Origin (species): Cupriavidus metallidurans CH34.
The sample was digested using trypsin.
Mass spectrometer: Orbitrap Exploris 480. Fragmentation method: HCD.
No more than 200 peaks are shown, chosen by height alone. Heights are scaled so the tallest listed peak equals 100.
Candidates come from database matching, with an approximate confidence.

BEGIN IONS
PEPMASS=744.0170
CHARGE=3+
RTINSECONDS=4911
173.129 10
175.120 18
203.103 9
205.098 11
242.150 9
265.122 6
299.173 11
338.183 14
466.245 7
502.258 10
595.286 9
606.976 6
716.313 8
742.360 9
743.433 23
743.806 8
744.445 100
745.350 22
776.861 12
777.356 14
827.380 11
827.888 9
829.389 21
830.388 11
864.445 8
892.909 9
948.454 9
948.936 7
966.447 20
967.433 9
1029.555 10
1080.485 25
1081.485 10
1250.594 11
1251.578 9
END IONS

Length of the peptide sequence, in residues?
20 residues long.

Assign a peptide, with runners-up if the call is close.
FGIQMTGGSTAVNHSFEQYR (prob. 0.99)

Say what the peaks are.
y1 175.120
b2 205.098
internal IQ 242.150
internal GIQ 299.173
y2 338.183
y3 466.245
y4 595.286
y5 742.360
y14++ 776.861
y14++ iso1 777.356
y15++ 827.380
y15++ iso1 827.888
y6 829.389
y6 iso1 830.388
y16++ 892.909
y7 966.447
y8 1080.485
y8 iso1 1081.485
y10 1250.594

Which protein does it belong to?
Isoquinoline 1-oxidoreductase subunit beta (iorB, Q1LQU5), residues 125 to 144.